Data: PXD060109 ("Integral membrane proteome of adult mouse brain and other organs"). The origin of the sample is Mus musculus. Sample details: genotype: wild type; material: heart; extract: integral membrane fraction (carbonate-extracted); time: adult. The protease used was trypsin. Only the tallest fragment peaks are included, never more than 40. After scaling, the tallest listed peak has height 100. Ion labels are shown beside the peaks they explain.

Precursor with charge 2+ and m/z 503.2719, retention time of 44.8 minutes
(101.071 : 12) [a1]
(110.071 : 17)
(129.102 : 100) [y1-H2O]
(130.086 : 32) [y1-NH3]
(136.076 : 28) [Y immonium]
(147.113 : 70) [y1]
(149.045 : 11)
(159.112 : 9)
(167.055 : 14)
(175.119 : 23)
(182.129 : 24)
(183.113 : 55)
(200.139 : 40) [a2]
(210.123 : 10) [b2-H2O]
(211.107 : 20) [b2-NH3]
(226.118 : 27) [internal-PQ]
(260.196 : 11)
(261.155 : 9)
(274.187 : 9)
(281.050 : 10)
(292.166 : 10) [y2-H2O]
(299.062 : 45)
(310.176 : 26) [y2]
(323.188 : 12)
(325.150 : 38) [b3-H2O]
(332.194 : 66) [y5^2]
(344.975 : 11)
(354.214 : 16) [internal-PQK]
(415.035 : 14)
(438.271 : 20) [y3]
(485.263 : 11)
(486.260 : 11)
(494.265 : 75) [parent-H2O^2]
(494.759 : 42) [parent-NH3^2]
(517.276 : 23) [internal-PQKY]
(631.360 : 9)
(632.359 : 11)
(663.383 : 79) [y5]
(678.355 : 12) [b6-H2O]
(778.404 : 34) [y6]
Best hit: QVDPQKYK
Match confidence: 99%
Alternative assignments: none close
Modified residues: none
Calculated mass: 1004.5291 Da
Precursor mass error: +0.2 ppm
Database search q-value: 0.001
Observed mass: 1004.529 Da
Termini: one end was not made by the enzyme